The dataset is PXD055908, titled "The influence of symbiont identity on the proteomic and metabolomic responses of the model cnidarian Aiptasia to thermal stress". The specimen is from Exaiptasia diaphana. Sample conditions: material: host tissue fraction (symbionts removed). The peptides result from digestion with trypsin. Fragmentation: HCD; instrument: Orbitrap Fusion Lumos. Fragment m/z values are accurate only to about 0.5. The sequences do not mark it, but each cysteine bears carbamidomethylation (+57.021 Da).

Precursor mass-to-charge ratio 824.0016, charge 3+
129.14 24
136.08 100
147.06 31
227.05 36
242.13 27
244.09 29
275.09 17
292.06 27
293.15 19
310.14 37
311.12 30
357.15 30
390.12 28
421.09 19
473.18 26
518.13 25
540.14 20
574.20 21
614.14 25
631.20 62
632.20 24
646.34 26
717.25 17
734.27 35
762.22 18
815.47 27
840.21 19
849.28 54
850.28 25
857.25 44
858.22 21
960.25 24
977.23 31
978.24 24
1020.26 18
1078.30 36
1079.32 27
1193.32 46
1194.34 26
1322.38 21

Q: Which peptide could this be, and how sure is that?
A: LQDCNPEYQEDTQDCTYYK
Est. probability: 99%

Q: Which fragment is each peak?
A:
129.14	y1-H2O
136.08	imm(Y)
147.06	y1
242.13	b2
292.06	y2-H2O
310.14	y2
357.15	b3
473.18	y3
540.14	y8++
574.20	y4
614.14	b5-NH3
631.20	b5
632.20	b5 isotope
734.27	y5
840.21	b7-NH3
849.28	y6
850.28	y6 isotope
857.25	b7
858.22	b7 isotope
960.25	y7-NH3
977.23	y7 or y15++
1020.26	b8
1078.30	y8
1079.32	y8 isotope
1193.32	y9
1194.34	y9 isotope
1322.38	y10

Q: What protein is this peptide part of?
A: ShKT domain-containing protein (A0A913Y9P9), residues 16 to 34.